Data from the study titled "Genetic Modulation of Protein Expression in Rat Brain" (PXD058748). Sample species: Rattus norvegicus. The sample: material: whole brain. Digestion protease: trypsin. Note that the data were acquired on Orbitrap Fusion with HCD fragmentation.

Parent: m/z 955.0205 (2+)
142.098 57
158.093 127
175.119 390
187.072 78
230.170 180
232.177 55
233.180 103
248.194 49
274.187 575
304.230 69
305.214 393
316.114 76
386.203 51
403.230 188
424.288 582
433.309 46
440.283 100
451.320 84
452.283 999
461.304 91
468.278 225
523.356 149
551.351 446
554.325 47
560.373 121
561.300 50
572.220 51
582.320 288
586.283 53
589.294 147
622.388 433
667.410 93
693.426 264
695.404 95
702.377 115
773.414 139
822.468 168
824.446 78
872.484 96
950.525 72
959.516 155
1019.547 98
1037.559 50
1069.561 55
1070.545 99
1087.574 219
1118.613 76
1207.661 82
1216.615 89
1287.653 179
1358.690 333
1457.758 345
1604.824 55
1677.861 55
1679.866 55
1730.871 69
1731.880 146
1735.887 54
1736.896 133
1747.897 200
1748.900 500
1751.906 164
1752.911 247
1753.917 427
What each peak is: 175.119 = y1 | 274.187 = y2 | 403.230 = y3 | 589.294 = y5 | 702.377 = y6 | 773.414 = y7 | 872.484 = y8 | 959.516 = y9 | 1087.574 = y10 | 1216.615 = y11 | 1287.653 = y12 | 1358.690 = y13 | 1457.758 = y14 | 452.283 = b1 | 551.351 = b2 | 622.388 = b3 | 693.426 = b4 | 822.468 = b5 | 950.525 = b6 | 1037.559 = b7 | 1207.661 = b9 | 158.093 = y1-NH3 | 386.203 = y3-NH3 | 1069.561 = y10-H2O | 1070.545 = y10-NH3 | 1019.547 = b7-H2O | 1118.613 = b8-H2O | 424.288 = a1 | 523.356 = a2 | 187.072 = int GE | 316.114 = int GEE | 305.214 = whole tag
Shortlist:
1. (+304.21)-FVAAEQSVALGEEVR (confidence 99%)
Modified residues: a TMTpro tag on the N-terminus
Formula: C78[13C]7H138N20[15N]2O27
Bond coverage: 13 of 14
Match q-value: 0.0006
Neutral mass: 1908.026 Da